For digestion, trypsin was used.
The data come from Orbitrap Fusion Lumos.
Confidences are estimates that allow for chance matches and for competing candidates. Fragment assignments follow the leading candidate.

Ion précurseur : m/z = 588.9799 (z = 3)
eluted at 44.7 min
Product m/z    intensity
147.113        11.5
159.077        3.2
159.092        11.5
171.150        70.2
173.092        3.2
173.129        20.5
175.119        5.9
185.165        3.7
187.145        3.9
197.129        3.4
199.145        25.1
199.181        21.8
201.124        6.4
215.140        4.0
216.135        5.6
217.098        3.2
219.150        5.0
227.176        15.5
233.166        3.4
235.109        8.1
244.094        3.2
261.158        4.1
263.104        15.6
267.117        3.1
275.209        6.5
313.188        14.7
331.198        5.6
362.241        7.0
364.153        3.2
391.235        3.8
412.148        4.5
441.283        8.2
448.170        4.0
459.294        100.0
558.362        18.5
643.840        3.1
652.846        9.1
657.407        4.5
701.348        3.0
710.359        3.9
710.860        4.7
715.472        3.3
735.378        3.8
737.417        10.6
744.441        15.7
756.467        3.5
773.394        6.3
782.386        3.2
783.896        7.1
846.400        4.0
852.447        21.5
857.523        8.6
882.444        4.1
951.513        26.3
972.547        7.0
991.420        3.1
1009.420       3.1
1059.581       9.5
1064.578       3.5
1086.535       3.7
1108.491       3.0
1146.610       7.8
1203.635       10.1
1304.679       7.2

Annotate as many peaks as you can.
147.113: y1, 275.209: y2, 362.241: y3, 459.294: y4, 558.362: y5, 744.441: y6, 857.523: y7, 972.547: y8, 1059.581: y9, 1146.610: y10, 1203.635: y11, 1304.679: y12, 652.846: y12^2, 710.359: y13^2, 783.896: y14^2, 199.145: b2, 441.283: y4-18, 643.840: y12-18^2, 701.348: y13-18^2, 171.150: a2, 159.077: TG internal, 197.129: VP internal, 216.135: SK internal, 235.109: FD-28 internal, 263.104: FD internal, 313.188: PSK internal, 364.153: FDT internal, 159.092: imm(W), 710.860: y13^2 iso1

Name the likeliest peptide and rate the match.
1. VVFDTGSSN[Deamidated]LWVPSKK, near certain

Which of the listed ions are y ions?
y1, y2, y3, y4, y5, y6, y7, y8, y9, y10, y11, y12, y13 and y14.

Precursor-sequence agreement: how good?
By calculation the m/z is 588.9771, which means an error of +4.8 ppm.

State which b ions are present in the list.
b2.

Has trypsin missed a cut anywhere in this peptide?
Missed sites: 1, after K15.